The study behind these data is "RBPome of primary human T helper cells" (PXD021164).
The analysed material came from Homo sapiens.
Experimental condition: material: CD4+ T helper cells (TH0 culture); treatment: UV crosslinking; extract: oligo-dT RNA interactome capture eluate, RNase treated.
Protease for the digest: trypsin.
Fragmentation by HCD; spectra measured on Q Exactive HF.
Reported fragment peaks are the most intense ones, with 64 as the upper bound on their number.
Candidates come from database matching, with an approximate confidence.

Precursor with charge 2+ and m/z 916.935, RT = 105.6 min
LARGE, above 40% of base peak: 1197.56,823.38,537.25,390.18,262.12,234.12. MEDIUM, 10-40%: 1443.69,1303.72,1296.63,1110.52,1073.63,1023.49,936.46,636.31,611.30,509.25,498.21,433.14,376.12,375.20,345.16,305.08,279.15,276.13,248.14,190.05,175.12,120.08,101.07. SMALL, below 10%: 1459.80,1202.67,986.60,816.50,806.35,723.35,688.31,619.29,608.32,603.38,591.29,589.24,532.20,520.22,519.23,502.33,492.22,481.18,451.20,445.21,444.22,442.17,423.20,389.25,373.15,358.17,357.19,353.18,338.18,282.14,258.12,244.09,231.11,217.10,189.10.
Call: [Carbamidomethyl]-GFQFVSSSLPDIC[Carbamidomethyl]YR
Posterior probability: 70%
Other possibilities: none
Observed mass: 1831.855 Da
Assigned peaks: immonium Q 101.07, immonium F 120.08, y(1) 175.12, a(2) 234.12, int FQ-28 248.14, b(2) 262.12, int FQ 276.13, y(2) 338.18, b(3)-17 373.15, int QFV 375.20, b(3) 390.18, int FQF 423.20, y(3) 498.21, a(4) 509.25, b(4)-18 519.23, b(4)-17 520.22, b(4) 537.25, a(5) 608.32, y(4) 611.30, b(5)-17 619.29, b(5) 636.31, b(6) 723.35, y(6)-17 806.35, y(6) 823.38, y(7) 936.46, y(8) 1023.49, y(9) 1110.52, y(10) 1197.56, y(11) 1296.63, y(12) 1443.69